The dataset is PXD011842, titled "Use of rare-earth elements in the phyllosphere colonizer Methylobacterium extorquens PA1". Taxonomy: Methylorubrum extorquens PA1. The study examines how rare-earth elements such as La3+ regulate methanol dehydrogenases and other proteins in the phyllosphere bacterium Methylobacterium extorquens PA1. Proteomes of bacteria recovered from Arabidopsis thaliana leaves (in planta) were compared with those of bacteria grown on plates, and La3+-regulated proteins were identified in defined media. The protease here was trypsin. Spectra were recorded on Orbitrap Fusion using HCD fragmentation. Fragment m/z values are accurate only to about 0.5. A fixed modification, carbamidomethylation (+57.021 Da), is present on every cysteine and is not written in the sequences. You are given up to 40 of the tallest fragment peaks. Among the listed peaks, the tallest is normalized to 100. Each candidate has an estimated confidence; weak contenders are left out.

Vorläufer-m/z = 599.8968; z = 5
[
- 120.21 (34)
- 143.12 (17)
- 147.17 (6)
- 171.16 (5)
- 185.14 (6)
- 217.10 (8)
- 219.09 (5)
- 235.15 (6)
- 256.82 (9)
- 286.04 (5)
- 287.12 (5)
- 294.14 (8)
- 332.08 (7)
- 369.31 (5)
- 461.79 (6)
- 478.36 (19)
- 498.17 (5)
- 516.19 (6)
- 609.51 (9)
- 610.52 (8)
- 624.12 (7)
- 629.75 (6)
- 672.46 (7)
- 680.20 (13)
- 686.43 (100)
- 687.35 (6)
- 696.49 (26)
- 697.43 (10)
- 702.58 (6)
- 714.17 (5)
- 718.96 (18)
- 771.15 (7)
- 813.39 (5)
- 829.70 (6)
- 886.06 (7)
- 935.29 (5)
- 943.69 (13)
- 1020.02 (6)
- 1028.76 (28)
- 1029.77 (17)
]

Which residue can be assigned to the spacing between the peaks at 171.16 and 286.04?
Here the gap is 114.88, a match for aspartate (D) with its residue mass of 115.03.

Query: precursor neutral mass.
2994.448 Da, calculated as (m/z − 1.00728) × 5.

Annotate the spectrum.
147.17: y1; 294.14: y2; 478.36: y4; 609.51: y5; 696.49: y6; 171.16: b2; 286.04: b3; 702.58: b12++; 771.15: b13++; 1028.76: b18++; 686.43: b18+++; 143.12: a2; 680.20: y12++ or b18-H2O+++; 120.21: immonium F; 697.43: y6 isotope

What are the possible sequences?
GLDFKTEEEVVRHPTDSDPFSMLAFK, probability 99%